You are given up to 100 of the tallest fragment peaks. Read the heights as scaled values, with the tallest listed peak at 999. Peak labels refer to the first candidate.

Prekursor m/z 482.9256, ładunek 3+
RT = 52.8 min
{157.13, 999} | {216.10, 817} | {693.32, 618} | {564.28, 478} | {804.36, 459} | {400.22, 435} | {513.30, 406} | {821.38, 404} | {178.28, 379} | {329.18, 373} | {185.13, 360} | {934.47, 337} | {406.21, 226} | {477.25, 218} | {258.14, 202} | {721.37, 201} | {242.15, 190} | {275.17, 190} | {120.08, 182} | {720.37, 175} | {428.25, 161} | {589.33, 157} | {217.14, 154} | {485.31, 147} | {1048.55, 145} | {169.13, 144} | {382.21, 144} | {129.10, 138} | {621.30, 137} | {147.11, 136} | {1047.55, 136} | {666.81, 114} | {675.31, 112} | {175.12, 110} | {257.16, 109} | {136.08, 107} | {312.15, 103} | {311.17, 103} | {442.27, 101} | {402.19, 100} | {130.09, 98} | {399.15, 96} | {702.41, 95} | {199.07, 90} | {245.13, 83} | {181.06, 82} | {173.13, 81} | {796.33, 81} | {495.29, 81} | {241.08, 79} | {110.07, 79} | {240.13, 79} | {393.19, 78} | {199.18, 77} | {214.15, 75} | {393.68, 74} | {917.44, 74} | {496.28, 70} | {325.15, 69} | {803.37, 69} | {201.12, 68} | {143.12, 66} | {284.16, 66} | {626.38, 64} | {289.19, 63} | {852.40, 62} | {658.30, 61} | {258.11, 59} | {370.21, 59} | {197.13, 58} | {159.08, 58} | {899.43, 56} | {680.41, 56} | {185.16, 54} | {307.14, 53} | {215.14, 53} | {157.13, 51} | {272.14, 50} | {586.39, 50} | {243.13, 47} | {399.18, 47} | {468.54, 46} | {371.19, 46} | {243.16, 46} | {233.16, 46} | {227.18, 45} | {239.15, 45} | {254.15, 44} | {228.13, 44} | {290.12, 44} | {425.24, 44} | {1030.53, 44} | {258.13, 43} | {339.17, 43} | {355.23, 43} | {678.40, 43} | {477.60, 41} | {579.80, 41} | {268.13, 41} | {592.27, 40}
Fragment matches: 147.11: y1 +K, 275.17: y2 +Q, 406.21: y3 +M, 477.25: y4 +A, 564.28: y5 +S, 693.32: y6 +E, 821.38: y7 +Q, 934.47: y8 +L, 1047.55: y9 +I, 185.13: b2 +AI, 400.22: b4 +SQ, 513.30: b5 +I, 626.38: b6 +L, 129.10: y1-18, 130.09: y1-17, 257.16: y2-18, 258.14: y2-17, 675.31: y6-18, 803.37: y7-18, 804.36: y7-17, 402.19: y7-18^2, 917.44: y8-17, 1030.53: y9-17, 254.15: b3-18, 382.21: b4-18, 495.29: b5-18, 496.28: b5-17, 157.13: a2, 485.31: a5, 159.08: SA internal, 173.13: IS-28 internal, 199.18: IL-28 internal, 201.12: IS internal, 214.15: QI-28 internal, 216.10: SQ internal, 227.18: IL internal, 242.15: QI internal, 258.11: QE internal, 290.12: SAM internal, 311.17: ISQ-18 internal, 329.18: ISQ internal, 355.23: QIL internal, 371.19: LQE internal, 442.27: ISQI internal, 1048.55: y9 13C
Peptide: AISQILQESAMQK - 0.99
Modified residues: none; Calculated mass: 1445.7548 Da; Explained intensity: 67%; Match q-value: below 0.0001; Source protein: E3 ubiquitin-protein ligase LRSAM1 (LRSAM1, Q6UWE0); Neutral mass: 1445.755 Da

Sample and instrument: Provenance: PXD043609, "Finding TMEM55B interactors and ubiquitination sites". Organism of origin: Homo sapiens. Recorded for this sample: strain: U2OS; material: cells; genotype: overexpression of TMEM55B-GFP; extract: GFP immunoprecipitation, gel bands. Digestion: trypsin. Instrument used: Orbitrap Fusion Lumos. Fragmentation used: HCD.